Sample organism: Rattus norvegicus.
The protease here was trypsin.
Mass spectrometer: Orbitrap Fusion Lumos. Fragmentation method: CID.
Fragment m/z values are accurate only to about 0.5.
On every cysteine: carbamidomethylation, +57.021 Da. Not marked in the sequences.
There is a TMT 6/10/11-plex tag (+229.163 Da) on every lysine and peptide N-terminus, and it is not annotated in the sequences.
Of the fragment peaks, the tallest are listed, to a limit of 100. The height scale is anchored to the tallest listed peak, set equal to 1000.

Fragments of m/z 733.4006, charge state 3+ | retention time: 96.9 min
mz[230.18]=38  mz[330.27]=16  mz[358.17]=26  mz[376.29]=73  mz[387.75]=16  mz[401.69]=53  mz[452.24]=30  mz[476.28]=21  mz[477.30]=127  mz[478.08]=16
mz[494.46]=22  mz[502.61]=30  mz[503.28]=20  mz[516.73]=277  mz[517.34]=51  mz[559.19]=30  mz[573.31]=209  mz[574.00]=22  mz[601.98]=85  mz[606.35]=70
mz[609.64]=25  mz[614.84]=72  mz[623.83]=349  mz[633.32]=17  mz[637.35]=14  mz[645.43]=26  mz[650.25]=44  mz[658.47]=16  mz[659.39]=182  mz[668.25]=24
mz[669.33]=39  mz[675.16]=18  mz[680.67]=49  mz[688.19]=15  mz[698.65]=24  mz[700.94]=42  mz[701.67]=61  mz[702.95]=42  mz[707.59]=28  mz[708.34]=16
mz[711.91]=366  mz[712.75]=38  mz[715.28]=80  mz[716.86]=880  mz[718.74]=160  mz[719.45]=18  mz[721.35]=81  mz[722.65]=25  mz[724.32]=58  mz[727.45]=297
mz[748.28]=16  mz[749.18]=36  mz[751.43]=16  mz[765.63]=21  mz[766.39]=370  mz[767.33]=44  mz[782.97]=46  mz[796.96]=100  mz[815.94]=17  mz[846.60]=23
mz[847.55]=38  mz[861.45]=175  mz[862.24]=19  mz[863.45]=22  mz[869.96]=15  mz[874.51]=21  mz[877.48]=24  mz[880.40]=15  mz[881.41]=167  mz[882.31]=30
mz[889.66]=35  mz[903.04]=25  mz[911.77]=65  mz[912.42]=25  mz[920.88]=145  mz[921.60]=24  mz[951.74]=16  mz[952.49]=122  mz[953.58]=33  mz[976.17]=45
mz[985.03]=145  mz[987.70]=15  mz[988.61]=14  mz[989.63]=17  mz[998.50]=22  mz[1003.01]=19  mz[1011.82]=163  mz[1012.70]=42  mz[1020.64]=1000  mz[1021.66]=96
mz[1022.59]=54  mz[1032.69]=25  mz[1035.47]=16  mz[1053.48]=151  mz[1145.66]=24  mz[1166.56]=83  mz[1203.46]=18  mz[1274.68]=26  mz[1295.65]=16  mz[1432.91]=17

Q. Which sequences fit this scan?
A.
#1 QSKTELTADCETK, probability 99%

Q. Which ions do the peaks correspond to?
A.
y1	376.29
b4²⁺	452.24
y2	477.30
b5²⁺	516.73
b6²⁺	573.31
y3	606.35
b7²⁺	623.83
b8²⁺	659.39
b9²⁺	716.86
prec-H2O³⁺	727.45
y4	766.39
y4 M+1	767.33
b10²⁺	796.96
b11²⁺	861.45
y5-H2O	863.45
y11²⁺	877.48
y5	881.41
y5 M+1	882.31
y12²⁺	920.88
y6	952.49
y6 M+1	953.58
b5	1032.69
y7	1053.48
b6	1145.66
y8	1166.56
y9	1295.65

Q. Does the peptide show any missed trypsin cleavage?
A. The chain stayed uncut after K3, which makes 1.

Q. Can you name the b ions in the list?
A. b4, b5, b6, b7, b8, b9, b10 and b11.

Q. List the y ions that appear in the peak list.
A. y1, y2, y3, y4, y5, y6, y7, y8, y9, y11 and y12.

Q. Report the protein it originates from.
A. T-kininogen 1 (Map1, P01048), residues 330 to 342 (shared; other genes: 2).